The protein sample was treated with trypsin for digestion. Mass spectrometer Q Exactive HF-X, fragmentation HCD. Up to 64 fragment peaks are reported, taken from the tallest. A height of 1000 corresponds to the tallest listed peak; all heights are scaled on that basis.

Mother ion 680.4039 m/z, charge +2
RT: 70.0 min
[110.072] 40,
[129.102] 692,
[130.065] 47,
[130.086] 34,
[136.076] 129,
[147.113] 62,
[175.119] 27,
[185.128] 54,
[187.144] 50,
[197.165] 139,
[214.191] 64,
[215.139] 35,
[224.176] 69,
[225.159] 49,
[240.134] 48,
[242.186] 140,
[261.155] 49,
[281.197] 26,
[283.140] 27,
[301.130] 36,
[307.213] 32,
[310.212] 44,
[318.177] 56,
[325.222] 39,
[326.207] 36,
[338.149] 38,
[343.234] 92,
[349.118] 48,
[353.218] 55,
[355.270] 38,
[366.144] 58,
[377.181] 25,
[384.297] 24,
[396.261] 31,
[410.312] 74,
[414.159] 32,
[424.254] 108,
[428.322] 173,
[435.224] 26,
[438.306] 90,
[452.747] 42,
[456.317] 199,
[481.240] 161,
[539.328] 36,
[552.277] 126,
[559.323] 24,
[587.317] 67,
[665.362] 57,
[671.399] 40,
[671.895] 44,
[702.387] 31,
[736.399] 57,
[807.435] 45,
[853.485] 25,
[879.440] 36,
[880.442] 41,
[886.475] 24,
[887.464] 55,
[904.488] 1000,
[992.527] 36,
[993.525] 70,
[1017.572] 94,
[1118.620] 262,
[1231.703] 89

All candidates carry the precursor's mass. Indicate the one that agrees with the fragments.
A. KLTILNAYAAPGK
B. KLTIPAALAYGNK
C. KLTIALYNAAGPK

Option B. Matched b and y ions stand at 9 for A, 16 for B and 9 for C.

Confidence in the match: 99%
Assigned peaks: 904.488 (y9), 129.102 (y1-18), 1118.620 (y11), 456.317 (b4), 428.322 (a4), 481.240 (y4), 242.186 (b2), 136.076 (Y immonium), 552.277 (y5), 424.254 (internal PAALA), 1017.572 (y10), 343.234 (b3), 438.306 (b4-18), 1231.703 (y12), 224.176 (b2-18), 587.317 (internal PAALAY), 214.191 (a2), 147.113 (y1), 736.399 (y7), 665.362 (y6), 318.177 (y3), 353.218 (internal IPAA), 887.464 (y9-17), 185.128 (internal AL), 187.144 (internal LT-28), 225.159 (b2-17), 261.155 (y2), 240.134 (internal PAA), 807.435 (y8), 671.895 (precursor-17^2), 452.747 (y9^2), 671.399 (precursor-18^2), 325.222 (b3-18), 326.207 (b3-17), 215.139 (internal LT), 130.086 (y1-17)